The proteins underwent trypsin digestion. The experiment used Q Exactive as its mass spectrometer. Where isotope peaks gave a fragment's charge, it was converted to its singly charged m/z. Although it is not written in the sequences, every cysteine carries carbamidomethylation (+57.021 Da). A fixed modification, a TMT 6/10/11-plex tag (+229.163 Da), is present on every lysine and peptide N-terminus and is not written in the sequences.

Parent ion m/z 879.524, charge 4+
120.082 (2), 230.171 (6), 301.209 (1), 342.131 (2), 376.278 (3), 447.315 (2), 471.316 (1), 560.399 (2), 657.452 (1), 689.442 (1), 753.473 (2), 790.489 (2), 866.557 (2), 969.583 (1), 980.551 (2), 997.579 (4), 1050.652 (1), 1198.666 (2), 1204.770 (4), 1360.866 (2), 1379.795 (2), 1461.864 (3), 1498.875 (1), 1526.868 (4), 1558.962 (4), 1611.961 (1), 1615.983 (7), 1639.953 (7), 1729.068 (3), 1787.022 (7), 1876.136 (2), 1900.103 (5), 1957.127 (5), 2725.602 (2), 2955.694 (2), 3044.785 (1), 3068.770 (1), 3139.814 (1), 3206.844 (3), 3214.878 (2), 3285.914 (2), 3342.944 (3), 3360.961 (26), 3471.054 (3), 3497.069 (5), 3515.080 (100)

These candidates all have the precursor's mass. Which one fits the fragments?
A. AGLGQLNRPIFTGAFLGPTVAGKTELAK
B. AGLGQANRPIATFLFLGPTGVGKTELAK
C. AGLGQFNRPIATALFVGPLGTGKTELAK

B, peptide AGLGQANRPIATFLFLGPTGVGKTELAK.

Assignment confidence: 0.99
Peak labels:
376.28,y1
447.32,y2
560.40,y3
689.44,y4
790.49,y5
1204.77,y7
1360.87,y9
1558.96,y11
1615.98,y12
1729.07,y13
1876.14,y14
3044.79,y25
3214.88,y27
301.21,b1
471.32,b3
997.58,b8
1379.80,b12
1526.87,b13
1639.95,b14
1787.02,b15
1900.10,b16
1957.13,b17
2725.60,b23
2955.69,b25
3068.77,b26
3139.81,b27
980.55,b8-NH3
969.58,a8
1498.88,a13
1611.96,a14
3515.08,prec
120.08,immonium F
230.17,cleaved tag